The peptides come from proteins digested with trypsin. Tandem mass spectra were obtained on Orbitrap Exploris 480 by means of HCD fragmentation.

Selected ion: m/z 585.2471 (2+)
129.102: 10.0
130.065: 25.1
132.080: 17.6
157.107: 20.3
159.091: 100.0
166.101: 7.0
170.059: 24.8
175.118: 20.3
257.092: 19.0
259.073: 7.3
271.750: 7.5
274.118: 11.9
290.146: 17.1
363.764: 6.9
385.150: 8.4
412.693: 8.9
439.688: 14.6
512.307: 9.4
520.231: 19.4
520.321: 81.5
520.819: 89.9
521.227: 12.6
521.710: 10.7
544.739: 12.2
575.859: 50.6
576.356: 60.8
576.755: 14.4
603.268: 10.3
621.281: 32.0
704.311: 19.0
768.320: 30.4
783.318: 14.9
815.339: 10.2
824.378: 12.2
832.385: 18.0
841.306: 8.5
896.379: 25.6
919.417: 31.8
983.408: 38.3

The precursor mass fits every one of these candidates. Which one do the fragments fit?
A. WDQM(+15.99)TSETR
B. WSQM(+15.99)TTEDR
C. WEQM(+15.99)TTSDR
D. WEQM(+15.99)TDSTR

Choice B, WSQM(+15.99)TTEDR.

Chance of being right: 99%
Assigned peaks: 159.091 W immonium; 983.408 y(8); 621.281 y(5); 768.320 y(6); 896.379 y(7); 157.107 y(1)-H2O; 175.118 y(1); 520.231 y(4); 290.146 y(2); 439.688 y(7)-H2O 2+; 274.118 b(2); 603.268 y(5)-H2O; 385.150 b(3)-NH3